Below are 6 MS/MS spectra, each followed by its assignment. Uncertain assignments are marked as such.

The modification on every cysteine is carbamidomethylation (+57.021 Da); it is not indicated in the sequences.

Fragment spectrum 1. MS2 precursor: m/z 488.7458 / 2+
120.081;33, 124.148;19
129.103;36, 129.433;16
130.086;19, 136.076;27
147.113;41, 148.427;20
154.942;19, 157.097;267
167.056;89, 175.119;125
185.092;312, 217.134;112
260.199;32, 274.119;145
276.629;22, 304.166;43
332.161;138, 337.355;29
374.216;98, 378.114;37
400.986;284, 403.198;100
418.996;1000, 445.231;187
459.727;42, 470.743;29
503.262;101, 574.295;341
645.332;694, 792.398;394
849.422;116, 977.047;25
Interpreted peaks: no ion series assigned
Peptide call: unassigned
Neutral mass: 975.477 Da

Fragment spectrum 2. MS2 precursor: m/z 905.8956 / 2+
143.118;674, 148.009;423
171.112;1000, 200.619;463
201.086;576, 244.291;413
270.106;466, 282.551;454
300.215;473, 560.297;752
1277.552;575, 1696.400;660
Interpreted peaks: y(5) 560.297, b(2) +VA 171.112, y(11)-H2O 1277.552, a(2) 143.118, AE internal 201.086
Peptide call: VAESEECEM[+15.9949]GIDNLAK
Est. probability: 0.60
Neutral mass: 1809.777 Da

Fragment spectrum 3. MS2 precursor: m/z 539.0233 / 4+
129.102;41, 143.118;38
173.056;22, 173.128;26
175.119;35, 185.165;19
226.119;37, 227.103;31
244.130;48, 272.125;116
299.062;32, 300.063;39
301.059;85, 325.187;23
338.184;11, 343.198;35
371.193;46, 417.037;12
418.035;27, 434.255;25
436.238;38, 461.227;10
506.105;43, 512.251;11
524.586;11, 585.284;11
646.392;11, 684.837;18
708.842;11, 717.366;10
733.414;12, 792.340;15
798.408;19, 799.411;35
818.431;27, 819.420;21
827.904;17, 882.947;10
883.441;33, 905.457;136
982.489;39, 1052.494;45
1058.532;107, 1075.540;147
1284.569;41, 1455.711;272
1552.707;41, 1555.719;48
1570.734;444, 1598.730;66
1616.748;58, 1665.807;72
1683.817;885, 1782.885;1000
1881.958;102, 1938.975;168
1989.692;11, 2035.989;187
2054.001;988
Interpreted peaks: no ion series assigned
Peptide call: unidentified
Neutral mass: 2152.064 Da

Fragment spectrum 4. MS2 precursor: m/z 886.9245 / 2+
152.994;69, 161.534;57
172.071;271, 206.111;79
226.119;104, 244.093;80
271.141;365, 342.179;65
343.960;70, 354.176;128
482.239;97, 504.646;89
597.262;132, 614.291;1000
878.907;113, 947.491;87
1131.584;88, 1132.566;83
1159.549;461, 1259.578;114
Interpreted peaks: no ion series assigned
Peptide call: unidentified
Neutral mass: 1771.834 Da

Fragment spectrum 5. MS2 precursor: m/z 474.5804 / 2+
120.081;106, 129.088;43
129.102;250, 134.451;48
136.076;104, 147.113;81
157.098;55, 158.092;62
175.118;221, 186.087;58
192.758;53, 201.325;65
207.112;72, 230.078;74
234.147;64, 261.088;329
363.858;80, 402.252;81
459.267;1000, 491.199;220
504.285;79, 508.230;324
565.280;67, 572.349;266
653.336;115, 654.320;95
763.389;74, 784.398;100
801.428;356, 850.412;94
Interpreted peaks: no ion series assigned
Peptide call: no peptide assigned
Neutral mass: 947.146 Da

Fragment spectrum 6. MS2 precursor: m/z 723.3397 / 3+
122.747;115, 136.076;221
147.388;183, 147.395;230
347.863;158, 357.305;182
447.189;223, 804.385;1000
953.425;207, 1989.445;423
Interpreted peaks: y(6) 804.385
Peptide call: DNSPFIFMVQGQQPPFCR
Est. probability: 0.55
Neutral mass: 2166.997 Da

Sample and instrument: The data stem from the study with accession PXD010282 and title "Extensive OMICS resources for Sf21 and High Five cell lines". Organisms in this study: Spodoptera frugiperda and Trichoplusia ni. Proteolysis: trypsin. Processing: isotope clusters collapsed and converted to charge 1; other peaks left as measured.